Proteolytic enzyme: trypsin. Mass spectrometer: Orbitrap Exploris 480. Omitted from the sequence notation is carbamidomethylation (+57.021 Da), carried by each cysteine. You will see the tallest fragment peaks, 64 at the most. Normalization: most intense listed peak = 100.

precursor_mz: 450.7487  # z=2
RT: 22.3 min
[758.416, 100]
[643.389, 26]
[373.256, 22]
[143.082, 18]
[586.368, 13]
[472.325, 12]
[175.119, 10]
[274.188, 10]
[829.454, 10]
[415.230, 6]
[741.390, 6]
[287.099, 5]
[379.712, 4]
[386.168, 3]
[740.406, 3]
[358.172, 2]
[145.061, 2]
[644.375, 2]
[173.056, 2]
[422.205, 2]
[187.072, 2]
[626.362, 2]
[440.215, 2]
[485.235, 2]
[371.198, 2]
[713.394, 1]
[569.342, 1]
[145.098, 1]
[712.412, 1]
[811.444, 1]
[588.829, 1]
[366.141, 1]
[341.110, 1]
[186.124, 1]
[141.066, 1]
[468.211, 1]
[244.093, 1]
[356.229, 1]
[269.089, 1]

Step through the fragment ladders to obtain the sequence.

Precursor m/z 450.7487 at 2+ works out to 899.483 Da neutral mass.

y ladder, starting at 19.018 for water plus a proton, read from the C-terminus:
y1 175.119: +156.101 = R
y2 274.188: +99.069 = V
y3 373.256: +99.068 = V
y4 472.325: +99.069 = V
y5 586.368: +114.043 = N
y6 643.389: +57.021 = G
y7 758.416: +115.027 = tentatively D
y8 829.454: +71.038 = A
The whole peptide (MH+) lies 71.04 above the last y ion, matching A

Combined: AA<gap 115.027>GNVVVR. These steps give only the mass of each gap.

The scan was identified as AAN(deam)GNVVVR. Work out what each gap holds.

115.027 Da is N(deam), whose residues add up to 115.027.
The peptide's calculated mass is 899.482 Da.

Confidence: 0.99
Explained peaks:
| m/z | ion |
|---|---|
| 758.416 | y7 |
| 643.389 | y6 |
| 373.256 | y3 |
| 143.082 | b2 |
| 586.368 | y5 |
| 472.325 | y4 |
| 175.119 | y1 |
| 274.188 | y2 |
| 829.454 | y8 |
| 415.230 | y8 2+ |
| 741.390 | y7-NH3 |
| 287.099 | internal N(deam)GN |
| 379.712 | y7 2+ |
| 386.168 | internal N(deam)GNV |
| 145.061 | internal N(deam)G-CO |
| 173.056 | internal N(deam)G |
| 187.072 | internal AN(deam) |
| 626.362 | y6-NH3 |
| 371.198 | y7-NH3 2+ |
| 569.342 | y5-NH3 |
| 244.093 | internal AN(deam)G |
| 356.229 | y3-NH3 |